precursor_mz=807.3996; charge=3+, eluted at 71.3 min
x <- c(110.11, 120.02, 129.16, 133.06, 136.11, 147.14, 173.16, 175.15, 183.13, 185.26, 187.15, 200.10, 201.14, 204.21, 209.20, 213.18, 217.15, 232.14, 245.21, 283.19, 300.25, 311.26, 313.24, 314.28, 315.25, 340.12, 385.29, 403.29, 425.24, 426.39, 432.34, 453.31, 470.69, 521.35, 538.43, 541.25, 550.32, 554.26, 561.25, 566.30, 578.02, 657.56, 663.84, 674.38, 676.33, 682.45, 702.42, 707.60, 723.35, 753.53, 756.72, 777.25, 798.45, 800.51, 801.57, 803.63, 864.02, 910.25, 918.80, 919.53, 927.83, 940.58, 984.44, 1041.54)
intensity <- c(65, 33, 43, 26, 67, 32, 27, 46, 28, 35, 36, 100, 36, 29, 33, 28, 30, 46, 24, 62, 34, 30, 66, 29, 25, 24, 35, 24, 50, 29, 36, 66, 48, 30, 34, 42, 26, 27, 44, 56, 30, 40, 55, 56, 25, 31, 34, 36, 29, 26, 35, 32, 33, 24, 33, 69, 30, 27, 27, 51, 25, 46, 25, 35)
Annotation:
175.15 → y_1 +R
232.14 → y_2 +G
432.34 → y_4 +AE
561.25 → y_5 +E
674.38 → y_6 +I
940.58 → y_8 +HE
1041.54 → y_9 +T
521.35 → y_9(2+)
578.02 → y_10(2+) +L
663.84 → y_12(2+) +GD
756.72 → y_14(2+) +AD
864.02 → y_16(2+) +TI
927.83 → y_17(2+) +Q
984.44 → y_18(2+) +I
702.42 → y_19(3+) +H
245.21 → b_2 +IM
453.31 → b_4 +AH
566.30 → b_5 +I
676.33 → b_6-H2O
800.51 → b_15-H2O(2+)
217.15 → a_2
801.57 → p-H2O(3+)
110.11 → immonium H
Top candidate: IMAHIQTIADGDLTHEIEAEGR
Conf.: almost certain
Mods: none; Mass error: -1.3 ppm; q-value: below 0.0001; Observed mass: 2419.177 Da

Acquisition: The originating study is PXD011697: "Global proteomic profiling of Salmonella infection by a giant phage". The sample originates from Salmonella phage SPN3US. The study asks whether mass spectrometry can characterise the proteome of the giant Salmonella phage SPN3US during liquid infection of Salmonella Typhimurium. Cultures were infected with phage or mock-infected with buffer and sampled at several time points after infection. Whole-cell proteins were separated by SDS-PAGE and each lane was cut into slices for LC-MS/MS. Protease used: trypsin. These spectra were measured on Orbitrap Fusion Lumos. MS2 resolution: low (0.5 m/z tolerance).